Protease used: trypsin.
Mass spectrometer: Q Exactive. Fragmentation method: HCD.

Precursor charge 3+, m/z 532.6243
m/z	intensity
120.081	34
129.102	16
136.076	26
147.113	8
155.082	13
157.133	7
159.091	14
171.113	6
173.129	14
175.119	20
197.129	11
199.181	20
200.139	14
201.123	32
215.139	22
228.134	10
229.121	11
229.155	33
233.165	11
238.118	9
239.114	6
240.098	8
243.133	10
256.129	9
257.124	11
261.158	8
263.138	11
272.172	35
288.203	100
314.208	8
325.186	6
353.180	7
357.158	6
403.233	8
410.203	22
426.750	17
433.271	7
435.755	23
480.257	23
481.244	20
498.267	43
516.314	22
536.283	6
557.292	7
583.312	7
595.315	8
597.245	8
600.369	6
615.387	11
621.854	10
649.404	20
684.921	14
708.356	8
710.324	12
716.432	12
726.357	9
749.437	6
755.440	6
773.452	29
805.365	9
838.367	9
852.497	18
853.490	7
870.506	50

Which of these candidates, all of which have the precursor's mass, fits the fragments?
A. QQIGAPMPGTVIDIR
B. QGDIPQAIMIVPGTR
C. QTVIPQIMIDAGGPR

Option A.

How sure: 99%
Ions assigned: 155.082 is int PG, 171.113 is int IG, 173.129 is int TV-CO, 175.119 is y1, 201.123 is int TV, 229.121 is int ID, 238.118 is int PGT-H2O, 239.114 is b2-H2O, 240.098 is b2-NH3, 256.129 is int PGT, 257.124 is b2, 288.203 is y2, 314.208 is int TVI, 353.180 is b3-NH3, 357.158 is int GAPM, 403.233 is y3, 410.203 is b4-NH3, 426.750 is y8-H2O^2, 435.755 is y8^2, 480.257 is b5-H2O, 481.244 is b5-NH3, 498.267 is b5, 516.314 is y4, 583.312 is int PGTVID, 595.315 is b6, 615.387 is y5, 708.356 is b7-H2O, 716.432 is y6, 726.357 is b7, 755.440 is y7-H2O, 773.452 is y7, 852.497 is y8-H2O, 870.506 is y8